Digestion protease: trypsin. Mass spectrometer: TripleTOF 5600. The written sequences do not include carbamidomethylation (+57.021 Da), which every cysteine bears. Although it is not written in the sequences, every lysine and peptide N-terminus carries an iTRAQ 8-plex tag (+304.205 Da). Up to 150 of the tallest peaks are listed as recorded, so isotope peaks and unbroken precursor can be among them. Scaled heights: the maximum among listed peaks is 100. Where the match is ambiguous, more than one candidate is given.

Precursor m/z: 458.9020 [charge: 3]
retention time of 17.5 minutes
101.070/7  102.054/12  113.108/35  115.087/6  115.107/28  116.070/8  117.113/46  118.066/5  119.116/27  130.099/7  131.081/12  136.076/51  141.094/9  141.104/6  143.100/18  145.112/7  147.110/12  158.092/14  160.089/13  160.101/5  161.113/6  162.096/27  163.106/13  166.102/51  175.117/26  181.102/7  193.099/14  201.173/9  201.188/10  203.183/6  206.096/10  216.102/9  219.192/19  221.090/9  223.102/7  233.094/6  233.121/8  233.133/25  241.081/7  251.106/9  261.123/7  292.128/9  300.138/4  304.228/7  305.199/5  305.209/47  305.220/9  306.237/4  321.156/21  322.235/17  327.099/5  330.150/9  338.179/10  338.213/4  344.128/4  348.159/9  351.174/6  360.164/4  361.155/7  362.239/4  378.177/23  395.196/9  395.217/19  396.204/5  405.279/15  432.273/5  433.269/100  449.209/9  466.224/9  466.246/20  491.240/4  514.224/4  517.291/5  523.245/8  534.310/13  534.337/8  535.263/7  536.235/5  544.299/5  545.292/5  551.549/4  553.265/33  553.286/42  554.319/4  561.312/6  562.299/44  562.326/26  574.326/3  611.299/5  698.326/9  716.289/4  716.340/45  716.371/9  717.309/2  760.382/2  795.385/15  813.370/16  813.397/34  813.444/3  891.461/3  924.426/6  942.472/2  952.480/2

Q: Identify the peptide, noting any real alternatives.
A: QEPYSAGYR (high)

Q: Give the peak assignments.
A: 101.07 = immonium Q; 102.05 = immonium E; 113.11 = tag reporter; 115.11 = tag reporter; 117.11 = tag reporter; 119.12 = tag reporter; 136.08 = immonium Y; 158.09 = y1-NH3+; 175.12 = y1+; 292.13 = internal AGY; 305.21 = tag ion; 321.16 = y2-NH3+; 338.18 = y2+; 378.18 = y3-NH3+; 395.20 = y3+; 396.20 = y3+ isotope; 405.28 = a1+; 433.27 = b1+; 449.21 = y4-NH3+; 466.25 = y4+; 534.31 = a2+; 535.26 = y5-H2O+; 536.24 = y5-NH3+; 544.30 = b2-H2O+; 545.29 = b2-NH3+; 553.27 = y5+; 698.33 = y6-H2O+; 716.34 = y6+; 795.39 = y7-H2O+; 813.40 = y7+; 891.46 = b5-H2O+; 924.43 = y8-H2O+

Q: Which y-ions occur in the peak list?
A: y1, y2, y3, y4, y5, y6 and y7.

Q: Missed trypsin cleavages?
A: None present.

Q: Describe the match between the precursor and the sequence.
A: The calculated m/z equals 458.9034; accordingly, the error equals -3.0 ppm.

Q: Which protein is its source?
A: ArfGAP with dual PH domains 1 (ADAP1, A0ABI7W9W0), residues 191 to 199.